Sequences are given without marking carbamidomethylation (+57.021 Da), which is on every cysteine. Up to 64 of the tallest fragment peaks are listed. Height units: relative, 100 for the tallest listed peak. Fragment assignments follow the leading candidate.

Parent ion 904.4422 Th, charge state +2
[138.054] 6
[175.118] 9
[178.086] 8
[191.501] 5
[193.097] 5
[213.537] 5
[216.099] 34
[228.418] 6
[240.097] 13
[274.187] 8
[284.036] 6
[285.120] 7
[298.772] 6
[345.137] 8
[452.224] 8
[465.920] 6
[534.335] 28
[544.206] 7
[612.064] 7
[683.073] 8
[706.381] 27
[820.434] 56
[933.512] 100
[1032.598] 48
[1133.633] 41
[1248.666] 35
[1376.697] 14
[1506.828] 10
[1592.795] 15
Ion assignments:
  175.12 y1
  216.10 b2
  274.19 y2
  285.12 b3-H2O
  534.34 y4
  706.38 y6
  820.43 y7
  933.51 y8
  1032.60 y9
  1133.63 y10
  1248.67 y11
  1376.70 y12
  1592.80 y14
First choice: SQSEQDTVLNGDFIVR, probability 99%
Elemental formula: C76H122N22O29 | Precursor mass error: -2.7 ppm | Explained intensity: 79% | Bond coverage: 11 of 15 | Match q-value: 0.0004 | Organism: Mus musculus | Stretches of unproven order: S1-Q2, S3-E4, G11-D12, F13-I14

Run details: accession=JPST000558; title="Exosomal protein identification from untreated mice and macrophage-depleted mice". The sample under study is from Mus musculus. Proteolytic enzyme: trypsin. The peptides were measured on Q Exactive.